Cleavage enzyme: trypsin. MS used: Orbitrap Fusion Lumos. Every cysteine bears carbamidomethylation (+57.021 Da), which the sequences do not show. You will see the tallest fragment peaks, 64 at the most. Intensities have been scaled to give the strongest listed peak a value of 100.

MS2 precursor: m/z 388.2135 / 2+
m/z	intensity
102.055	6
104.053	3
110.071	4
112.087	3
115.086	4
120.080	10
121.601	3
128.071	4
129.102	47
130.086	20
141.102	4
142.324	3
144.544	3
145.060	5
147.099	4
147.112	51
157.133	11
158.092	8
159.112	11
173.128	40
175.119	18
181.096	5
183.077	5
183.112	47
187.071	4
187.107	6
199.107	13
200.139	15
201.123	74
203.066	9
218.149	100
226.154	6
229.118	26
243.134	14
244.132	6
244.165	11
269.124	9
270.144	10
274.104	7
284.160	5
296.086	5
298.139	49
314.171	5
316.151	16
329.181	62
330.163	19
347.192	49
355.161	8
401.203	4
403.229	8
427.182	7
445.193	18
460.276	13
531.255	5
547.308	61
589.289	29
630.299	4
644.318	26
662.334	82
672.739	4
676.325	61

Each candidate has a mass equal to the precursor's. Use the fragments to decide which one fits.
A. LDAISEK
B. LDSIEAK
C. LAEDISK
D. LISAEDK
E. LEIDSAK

B fits best. In terms of matched b and y ions, the counts are 4 for A, 8 for B, 3 for C, 2 for D and 4 for E.

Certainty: confident
Labelled peaks:
y1	147.112
y2	218.149
y3	347.192
y4	460.276
y5	547.308
y6	662.334
b2	229.118
b3	316.151
y1-H2O	129.102
y1-NH3	130.086
y2-H2O	200.139
y3-H2O	329.181
y3-NH3	330.163
y6-H2O	644.318
b3-H2O	298.139
a2	201.123
internal DS	203.066
internal IE	243.134
internal IEA	314.171
internal SIEA	401.203
internal DSIE	445.193
imm(E)	102.055